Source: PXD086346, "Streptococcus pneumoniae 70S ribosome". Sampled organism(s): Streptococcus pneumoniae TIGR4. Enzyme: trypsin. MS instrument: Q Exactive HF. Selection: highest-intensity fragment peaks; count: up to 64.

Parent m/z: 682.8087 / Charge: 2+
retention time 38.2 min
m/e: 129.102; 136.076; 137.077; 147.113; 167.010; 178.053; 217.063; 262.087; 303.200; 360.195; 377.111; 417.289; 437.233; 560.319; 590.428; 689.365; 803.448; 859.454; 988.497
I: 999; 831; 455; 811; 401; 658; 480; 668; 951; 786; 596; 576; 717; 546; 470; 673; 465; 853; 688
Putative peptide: M[Oxidation]NDEGIETVANR - 99%
PTMs: oxidation on M1 | Error: -0.7 ppm | Share of listed intensity explained: 38% | Bond coverage: 6 of 11 | Protein match: 1-acyl-sn-glycerol-3-phosphate acyltransferase (plsC, Q8DNY1) | Precursor neutral mass: 1363.603 Da | Residues whose order the peaks leave open: M1-N2, G5-I6, T8-V9, A10-R12
Peak identities:
262.087: b2
360.195: y3
377.111: b3
560.319: y5
689.365: y6
859.454: y8
988.497: y9